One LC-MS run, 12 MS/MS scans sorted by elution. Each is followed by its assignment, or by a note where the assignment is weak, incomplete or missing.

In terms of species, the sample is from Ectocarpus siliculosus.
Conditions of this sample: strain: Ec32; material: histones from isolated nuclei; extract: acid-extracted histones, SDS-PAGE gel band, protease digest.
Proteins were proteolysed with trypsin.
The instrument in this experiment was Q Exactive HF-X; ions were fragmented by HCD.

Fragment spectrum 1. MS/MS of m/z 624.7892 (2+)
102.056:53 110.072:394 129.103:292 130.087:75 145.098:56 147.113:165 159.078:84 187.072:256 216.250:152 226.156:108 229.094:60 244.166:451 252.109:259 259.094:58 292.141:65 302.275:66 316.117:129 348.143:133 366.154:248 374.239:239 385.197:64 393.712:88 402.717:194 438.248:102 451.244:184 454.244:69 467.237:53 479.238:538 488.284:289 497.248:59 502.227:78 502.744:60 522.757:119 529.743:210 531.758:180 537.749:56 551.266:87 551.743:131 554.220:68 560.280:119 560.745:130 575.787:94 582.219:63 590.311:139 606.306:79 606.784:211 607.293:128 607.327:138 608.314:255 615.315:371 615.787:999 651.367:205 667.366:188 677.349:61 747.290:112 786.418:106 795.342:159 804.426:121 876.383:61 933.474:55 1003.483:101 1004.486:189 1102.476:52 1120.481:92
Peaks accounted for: 102.056 immonium E, 110.072 immonium H, 129.103 y1-H2O, 130.087 y1-NH3, 147.113 y1, 159.078 a2, 187.072 b2, 316.117 b3, 402.717 y7 2+, 454.244 y4, 467.237 y8 2+, 522.757 y9-H2O 2+, 531.758 y9 2+, 551.743 b10 2+, 554.220 a5, 582.219 b5, 615.787 precursor-H2O 2+, 667.366 y6, 795.342 b7, 804.426 y7, 933.474 y8, 1102.476 b10
Match: GEEEHGRP(ox)GHK (leaning); GEEEHGRPGH(ox)K (doubtful)
Too few site-determining ions to place the modification firmly.

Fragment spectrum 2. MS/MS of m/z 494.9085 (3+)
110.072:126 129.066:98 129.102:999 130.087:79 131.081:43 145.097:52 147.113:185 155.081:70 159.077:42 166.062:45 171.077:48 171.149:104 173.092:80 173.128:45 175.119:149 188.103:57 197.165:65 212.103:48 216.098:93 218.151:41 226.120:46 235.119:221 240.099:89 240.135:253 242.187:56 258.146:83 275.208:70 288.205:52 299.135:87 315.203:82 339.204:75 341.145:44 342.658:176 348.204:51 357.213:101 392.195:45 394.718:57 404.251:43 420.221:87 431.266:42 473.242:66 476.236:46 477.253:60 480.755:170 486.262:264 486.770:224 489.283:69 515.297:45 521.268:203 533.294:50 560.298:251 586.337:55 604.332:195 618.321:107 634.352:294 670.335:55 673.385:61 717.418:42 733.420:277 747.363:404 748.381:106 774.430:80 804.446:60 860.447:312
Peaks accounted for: 129.102 y1-H2O, 130.087 y1-NH3, 147.113 y1, 240.099 b2-NH3, 258.146 y4-H2O 2+, 275.208 y2, 341.145 b3-NH3, 404.251 y3, 533.294 y4, 604.332 y5, 717.418 y6, 804.446 y7
Match: QQTSSM(ox)SLAEEKK (fairly confident)
Modifications: oxidation on M6
Explained intensity: 25%
Cleavages seen: 7 of 12
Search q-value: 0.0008
From protein: Uncharacterized protein (Esi_0006_0221, D8LQP1)
Location: 128-140
Species: Ectocarpus siliculosus
Specificity: one end was not made by the enzyme

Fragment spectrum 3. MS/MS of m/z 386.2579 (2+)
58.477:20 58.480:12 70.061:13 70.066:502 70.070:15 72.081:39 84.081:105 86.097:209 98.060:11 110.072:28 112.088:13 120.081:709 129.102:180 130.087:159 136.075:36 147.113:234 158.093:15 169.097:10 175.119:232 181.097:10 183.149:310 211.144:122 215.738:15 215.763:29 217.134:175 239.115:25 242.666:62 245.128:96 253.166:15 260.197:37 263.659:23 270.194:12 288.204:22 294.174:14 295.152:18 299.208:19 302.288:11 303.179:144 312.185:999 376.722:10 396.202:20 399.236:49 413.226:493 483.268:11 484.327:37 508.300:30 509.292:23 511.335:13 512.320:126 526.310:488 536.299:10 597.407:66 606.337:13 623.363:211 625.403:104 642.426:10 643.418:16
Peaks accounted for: 72.081 immonium V, 84.081 immonium K-NH3, 86.097 immonium L/I, 129.102 y1-H2O, 130.087 y1-NH3, 147.113 y1, 260.197 y2, 299.208 b3, 484.327 a5, 512.320 b5, 597.407 a6, 625.403 b6, 643.418 y6
Match: KAVNVIK (doubtful)

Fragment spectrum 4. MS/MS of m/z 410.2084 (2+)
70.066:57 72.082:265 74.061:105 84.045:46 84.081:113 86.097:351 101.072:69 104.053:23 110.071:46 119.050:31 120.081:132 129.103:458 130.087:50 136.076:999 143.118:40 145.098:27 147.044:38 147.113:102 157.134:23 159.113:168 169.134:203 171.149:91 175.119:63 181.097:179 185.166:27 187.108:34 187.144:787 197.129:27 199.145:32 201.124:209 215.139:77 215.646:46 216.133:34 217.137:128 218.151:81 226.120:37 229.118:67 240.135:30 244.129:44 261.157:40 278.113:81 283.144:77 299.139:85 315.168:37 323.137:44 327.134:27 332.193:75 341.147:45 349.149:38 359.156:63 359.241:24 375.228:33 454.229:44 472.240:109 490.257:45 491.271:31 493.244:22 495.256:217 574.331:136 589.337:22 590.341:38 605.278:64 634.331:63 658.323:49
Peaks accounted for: 74.061 a1, 84.081 immonium K-NH3, 86.097 immonium L/I, 187.144 a2, 197.129 b2-H2O, 215.139 b2, 229.118 y2-H2O, 359.156 internal DDK, 375.228 y3, 472.240 y4-H2O, 490.257 y4, 605.278 y5
Match: TLDDKID (doubtful)

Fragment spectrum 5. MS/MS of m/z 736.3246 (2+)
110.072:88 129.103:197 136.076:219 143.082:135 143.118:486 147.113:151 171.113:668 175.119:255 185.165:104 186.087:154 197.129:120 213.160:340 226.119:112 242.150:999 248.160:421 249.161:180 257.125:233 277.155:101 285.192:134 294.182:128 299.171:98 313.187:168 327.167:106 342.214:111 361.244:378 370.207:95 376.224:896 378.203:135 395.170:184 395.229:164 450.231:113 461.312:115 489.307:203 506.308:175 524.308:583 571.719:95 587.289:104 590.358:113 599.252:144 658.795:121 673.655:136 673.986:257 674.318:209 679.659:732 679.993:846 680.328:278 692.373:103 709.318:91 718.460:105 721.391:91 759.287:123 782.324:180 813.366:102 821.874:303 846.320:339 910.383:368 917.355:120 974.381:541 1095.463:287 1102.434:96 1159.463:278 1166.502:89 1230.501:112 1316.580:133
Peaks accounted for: 143.118 a2, 171.113 b2, 175.119 y1, 242.150 b3, 257.125 internal AGQ, 285.192 a4, 313.187 b4, 342.214 a5, 370.207 b5, 395.170 y3, 571.719 y11-NH3 2+, 599.252 y5, 759.287 y6, 846.320 y7, 917.355 y8, 974.381 y9, 1102.434 y10, 1159.463 y11, 1230.501 y12
Match: GIAAGQGASC(cam)GFGM(diox)R (fairly confident)
Modifications: carbamidomethylation on C10 and dioxidation on M14
Explained intensity: 34%
Cleavages seen: 11 of 14
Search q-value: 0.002
From protein: Chloroplast 50S ribosomal protein L15 (PRP, D7FKW4)
Location: 86-100
Species: Ectocarpus siliculosus

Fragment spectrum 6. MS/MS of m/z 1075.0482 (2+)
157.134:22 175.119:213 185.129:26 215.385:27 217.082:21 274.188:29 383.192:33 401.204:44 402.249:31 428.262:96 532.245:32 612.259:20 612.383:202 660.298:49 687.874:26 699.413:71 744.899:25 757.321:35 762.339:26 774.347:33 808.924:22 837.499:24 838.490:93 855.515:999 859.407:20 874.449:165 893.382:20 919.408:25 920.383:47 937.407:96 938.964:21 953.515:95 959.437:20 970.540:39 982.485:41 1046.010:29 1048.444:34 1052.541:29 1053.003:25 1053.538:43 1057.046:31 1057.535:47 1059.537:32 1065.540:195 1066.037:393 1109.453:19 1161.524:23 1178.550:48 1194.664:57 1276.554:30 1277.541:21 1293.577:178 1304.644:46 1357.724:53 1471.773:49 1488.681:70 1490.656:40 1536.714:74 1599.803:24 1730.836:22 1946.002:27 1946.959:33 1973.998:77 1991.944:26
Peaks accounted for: 157.134 a2, 175.119 y1, 185.129 b2, 217.082 internal SE, 274.188 y2, 383.192 b4-H2O, 401.204 b4, 402.249 y3, 532.245 b5, 612.383 y5, 660.298 b6, 687.874 y11 2+, 744.899 y12 2+, 757.321 b7-NH3, 774.347 b7, 808.924 y13 2+, 837.499 y7-H2O, 838.490 y7-NH3, 855.515 y7, 874.449 y14 2+, 919.408 b8-H2O, 920.383 b8-NH3, 937.407 b8, 938.964 y15 2+, 953.515 y8-NH3, 970.540 y8, 982.485 y16 2+, 1048.444 b9-NH3, 1065.540 precursor-H2O 2+, 1066.037 precursor-NH3 2+, 1161.524 b10-NH3, 1178.550 b10, 1194.664 y10-NH3, 1276.554 b11-NH3, 1293.577 b11, 1357.724 y11-NH3, 1471.773 y12-NH3, 1536.714 b13, 1599.803 y13-NH3, 1946.959 y16-NH3, 1973.998 b17
Match: AISEMQNYQIDSRPIQVR isolated at M+1 (confident)
Modifications: none
Explained intensity: 82%
Cleavages seen: 13 of 17
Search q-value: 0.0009
From protein: RRM domain-containing protein (Esi_0283_0009, D8LK87)
Location: 193-210
Species: Ectocarpus siliculosus

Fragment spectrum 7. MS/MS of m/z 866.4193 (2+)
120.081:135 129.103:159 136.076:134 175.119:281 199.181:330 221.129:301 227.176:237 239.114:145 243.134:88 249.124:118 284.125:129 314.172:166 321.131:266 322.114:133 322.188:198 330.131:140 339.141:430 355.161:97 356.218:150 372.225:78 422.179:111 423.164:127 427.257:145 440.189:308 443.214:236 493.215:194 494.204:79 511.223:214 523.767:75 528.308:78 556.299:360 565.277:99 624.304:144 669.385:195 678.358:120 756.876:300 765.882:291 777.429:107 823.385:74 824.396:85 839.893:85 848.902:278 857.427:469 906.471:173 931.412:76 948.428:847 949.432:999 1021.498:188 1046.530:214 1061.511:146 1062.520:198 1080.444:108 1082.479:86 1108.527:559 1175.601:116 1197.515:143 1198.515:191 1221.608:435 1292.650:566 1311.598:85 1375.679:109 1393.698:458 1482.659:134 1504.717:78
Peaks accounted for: 120.081 immonium F, 175.119 y1, 239.114 internal HT, 321.131 b3-H2O, 322.114 b3-NH3, 322.188 y2, 339.141 b3, 422.179 b4-H2O, 423.164 b4-NH3, 440.189 b4, 493.215 b5-H2O, 494.204 b5-NH3, 511.223 b5, 565.277 y4, 678.358 y5, 756.876 y13-H2O 2+, 765.882 y13 2+, 777.429 y6, 906.471 y7, 1021.498 y8, 1108.527 y9, 1221.608 y10, 1292.650 y11, 1375.679 y12-H2O, 1393.698 y12
Match: SNHTALSDEVLNEFR (confident)
Modifications: none
Explained intensity: 44%
Cleavages seen: 12 of 14
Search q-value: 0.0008
From protein: Glutamine synthetase (Esi_0188_0004, D7FPA6)
Location: 7-21
Species: Ectocarpus siliculosus
Specificity: one end was not made by the enzyme

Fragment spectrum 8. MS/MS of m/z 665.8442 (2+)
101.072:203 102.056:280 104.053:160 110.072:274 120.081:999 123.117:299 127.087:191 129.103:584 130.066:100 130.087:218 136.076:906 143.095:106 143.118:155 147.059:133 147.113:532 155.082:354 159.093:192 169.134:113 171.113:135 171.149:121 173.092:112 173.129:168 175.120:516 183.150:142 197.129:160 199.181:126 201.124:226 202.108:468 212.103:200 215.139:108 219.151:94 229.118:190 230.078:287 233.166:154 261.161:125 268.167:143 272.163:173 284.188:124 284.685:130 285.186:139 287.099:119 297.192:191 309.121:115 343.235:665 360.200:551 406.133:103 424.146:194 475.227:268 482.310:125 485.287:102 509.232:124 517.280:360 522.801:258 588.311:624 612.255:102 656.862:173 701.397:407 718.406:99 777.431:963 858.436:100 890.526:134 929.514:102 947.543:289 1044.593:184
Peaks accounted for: 120.081 immonium F, 129.103 y1-H2O, 130.087 y1-NH3, 147.113 y1, 212.103 internal GPG, 230.078 b2, 268.167 internal PGI, 287.099 b3, 343.235 y3, 424.146 b5-NH3, 517.280 y4, 522.801 y9 2+, 777.431 y6, 890.526 y7, 947.543 y8, 1044.593 y9
Match: DNGPGILFC(pam)PVK (fairly confident)
Modifications: propionamide on C9
Explained intensity: 38%
Cleavages seen: 8 of 11
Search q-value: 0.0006
From protein: Pyruvate dehydrogenase (PDH, D8LEK3)
Location: 636-647
Species: Ectocarpus siliculosus

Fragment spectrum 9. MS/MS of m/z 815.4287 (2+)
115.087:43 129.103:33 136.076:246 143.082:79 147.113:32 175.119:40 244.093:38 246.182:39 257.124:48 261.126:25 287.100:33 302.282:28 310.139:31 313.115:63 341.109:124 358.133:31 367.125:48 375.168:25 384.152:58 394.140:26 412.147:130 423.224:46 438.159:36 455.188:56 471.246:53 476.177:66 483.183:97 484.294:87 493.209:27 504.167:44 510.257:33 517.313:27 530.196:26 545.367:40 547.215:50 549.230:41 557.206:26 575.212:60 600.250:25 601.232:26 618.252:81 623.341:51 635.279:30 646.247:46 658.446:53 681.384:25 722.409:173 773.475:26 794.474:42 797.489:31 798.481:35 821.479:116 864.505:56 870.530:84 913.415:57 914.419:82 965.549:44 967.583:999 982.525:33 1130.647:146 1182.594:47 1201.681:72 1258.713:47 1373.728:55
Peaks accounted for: 115.087 a2, 129.103 y1-H2O, 136.076 immonium Y, 143.082 b2, 147.113 y1, 244.093 internal N(deam)GA, 246.182 y2, 257.124 b3, 261.126 internal YP, 287.100 internal NN(deam)G, 310.139 internal PPD, 358.133 internal ANN(deam)G, 412.147 b5-NH3, 423.224 internal PPDL, 483.183 b6-NH3, 484.294 y9 2+, 510.257 internal PPDLS, 545.367 y5, 623.341 internal PPDLSL, 646.247 b7-NH3, 658.446 y6, 773.475 y7, 870.530 y8, 967.583 y9, 1130.647 y10, 1201.681 y11, 1258.713 y12, 1373.728 y13
Match: AANN(deam)GAYPPDLSLVVK (confident)
Modifications: deamidation on N4
Explained intensity: 60%
Cleavages seen: 12 of 15
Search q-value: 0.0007
From protein: Ubiquinol cytochrome c reductase cytochrome c1 prec (ISS) (QCR, D7FVX8)
Location: 144-159
Species: Ectocarpus siliculosus

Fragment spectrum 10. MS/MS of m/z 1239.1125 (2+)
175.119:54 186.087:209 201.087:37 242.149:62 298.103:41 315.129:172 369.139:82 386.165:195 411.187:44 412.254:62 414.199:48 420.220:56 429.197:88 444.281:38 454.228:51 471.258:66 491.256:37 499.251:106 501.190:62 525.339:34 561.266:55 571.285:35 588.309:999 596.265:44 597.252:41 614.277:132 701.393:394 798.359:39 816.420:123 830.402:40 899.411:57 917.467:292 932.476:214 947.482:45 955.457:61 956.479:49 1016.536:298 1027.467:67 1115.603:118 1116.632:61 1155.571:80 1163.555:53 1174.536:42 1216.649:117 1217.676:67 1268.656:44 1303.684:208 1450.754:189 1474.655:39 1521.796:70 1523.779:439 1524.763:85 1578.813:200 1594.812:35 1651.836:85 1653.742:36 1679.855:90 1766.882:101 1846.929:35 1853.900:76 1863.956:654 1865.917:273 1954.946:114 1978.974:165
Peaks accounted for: 186.087 b2, 201.087 internal EA, 298.103 b3-NH3, 315.129 b3, 369.139 b4-NH3, 386.165 b4, 414.199 internal PSTGA, 420.220 y4, 429.197 internal EALD, 471.258 a5, 491.256 y5, 499.251 b5, 561.266 internal PSTGAF, 571.285 y6-NH3, 588.309 y6, 596.265 b6-H2O, 597.252 b6-NH3, 614.277 b6, 701.393 y7, 798.359 b8, 816.420 y8, 899.411 b9, 917.467 y9, 932.476 y19 2+, 1016.536 y10, 1027.467 b11, 1115.603 y11, 1174.536 b12, 1216.649 y12, 1303.684 y13, 1450.754 y14, 1521.796 y15, 1578.813 y16, 1679.855 y17, 1766.882 y18, 1846.929 y19-NH3, 1863.956 y19, 1978.974 y20
Match: GQEALDPSTGAFSTVVTDIPAGSSR(me) (tentative)

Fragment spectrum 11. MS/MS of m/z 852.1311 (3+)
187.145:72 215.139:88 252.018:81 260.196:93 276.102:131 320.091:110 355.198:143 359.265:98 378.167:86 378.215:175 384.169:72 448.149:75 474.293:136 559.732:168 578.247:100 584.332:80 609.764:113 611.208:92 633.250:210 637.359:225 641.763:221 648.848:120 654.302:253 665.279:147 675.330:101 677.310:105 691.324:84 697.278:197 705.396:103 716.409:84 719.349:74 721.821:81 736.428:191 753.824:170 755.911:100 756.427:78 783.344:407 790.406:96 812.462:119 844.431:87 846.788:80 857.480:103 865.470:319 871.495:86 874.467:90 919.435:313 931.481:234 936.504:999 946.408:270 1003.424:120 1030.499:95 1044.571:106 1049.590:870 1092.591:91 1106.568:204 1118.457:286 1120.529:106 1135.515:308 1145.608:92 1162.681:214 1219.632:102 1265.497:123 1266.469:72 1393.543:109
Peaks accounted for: 378.215 b6 2+, 584.332 b10 2+, 648.848 b11 2+, 705.396 b12 2+, 755.911 b13 2+, 812.462 b14 2+, 874.467 y9, 931.481 y10, 1044.571 y11, 1092.591 y21 2+, 1145.608 y12
Match: RVDRLDALVEELTLGGAAGVC(cam)AVR(me) (doubtful)

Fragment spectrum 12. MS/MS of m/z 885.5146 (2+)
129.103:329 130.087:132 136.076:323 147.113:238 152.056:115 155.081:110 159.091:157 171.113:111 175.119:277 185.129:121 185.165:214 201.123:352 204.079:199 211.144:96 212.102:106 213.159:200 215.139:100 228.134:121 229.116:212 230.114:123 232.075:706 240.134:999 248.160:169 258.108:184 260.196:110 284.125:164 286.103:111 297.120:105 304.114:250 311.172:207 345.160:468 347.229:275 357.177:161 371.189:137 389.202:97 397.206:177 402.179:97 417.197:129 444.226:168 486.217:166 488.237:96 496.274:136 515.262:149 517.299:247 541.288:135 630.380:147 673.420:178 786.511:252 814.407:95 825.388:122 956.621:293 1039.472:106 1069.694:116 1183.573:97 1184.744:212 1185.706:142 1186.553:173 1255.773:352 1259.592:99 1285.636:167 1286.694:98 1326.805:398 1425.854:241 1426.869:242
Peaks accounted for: 129.103 y1-H2O, 130.087 y1-NH3, 147.113 y1, 204.079 a2, 232.075 b2, 248.160 y2, 258.108 internal AAD, 345.160 b3, 347.229 y3, 357.177 internal VAAD, 444.226 b4, 515.262 b5, 673.420 y6, 786.511 y7, 814.407 b8, 956.621 y9, 1069.694 y10, 1184.744 y11, 1255.773 y12, 1326.805 y13, 1425.854 y14, 1426.869 y14 isotope
Match: GC(pam)IVAADLAVLNLVVTK (leaning)